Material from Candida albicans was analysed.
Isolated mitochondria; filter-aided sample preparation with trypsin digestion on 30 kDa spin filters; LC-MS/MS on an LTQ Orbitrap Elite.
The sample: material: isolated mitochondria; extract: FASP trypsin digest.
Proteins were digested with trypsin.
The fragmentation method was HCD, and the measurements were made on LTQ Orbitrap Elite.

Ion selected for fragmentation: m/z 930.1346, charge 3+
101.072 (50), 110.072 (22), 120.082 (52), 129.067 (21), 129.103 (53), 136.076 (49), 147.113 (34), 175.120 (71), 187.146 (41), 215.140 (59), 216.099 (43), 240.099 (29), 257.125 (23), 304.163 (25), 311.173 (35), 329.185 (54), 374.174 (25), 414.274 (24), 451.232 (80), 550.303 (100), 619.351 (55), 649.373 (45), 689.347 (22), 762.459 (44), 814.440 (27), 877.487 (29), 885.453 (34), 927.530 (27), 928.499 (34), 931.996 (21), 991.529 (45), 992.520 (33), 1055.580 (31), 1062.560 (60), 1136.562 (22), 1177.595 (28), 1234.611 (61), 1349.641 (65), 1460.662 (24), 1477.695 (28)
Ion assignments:
| m/z | ion |
|---|---|
| 101.072 | imm(Q) |
| 120.082 | imm(F) |
| 175.120 | y1 |
| 187.146 | a2 |
| 215.140 | b2 |
| 216.099 | internal TN |
| 257.125 | internal QQ |
| 304.163 | y2 |
| 311.173 | b3-H2O |
| 329.185 | b3 |
| 451.232 | y3 |
| 550.303 | y4 |
| 649.373 | y5 |
| 762.459 | y6 |
| 814.440 | b7 |
| 877.487 | y7 |
| 927.530 | b8 |
| 991.529 | y8 |
| 1055.580 | b9 |
| 1062.560 | y9 |
| 1177.595 | y10 |
| 1234.611 | y11 |
| 1349.641 | y12 |
| 1460.662 | y13-NH3 |
| 1477.695 | y13 |
ID: LTNIDKELQQQQDGDANDLVVFER - 0.99
Elemental formula: C118H190N34O44; Taxon: Candida albicans; Observed mass: 2787.382 Da; Residues whose order the peaks leave open: L1-T2, I4-E7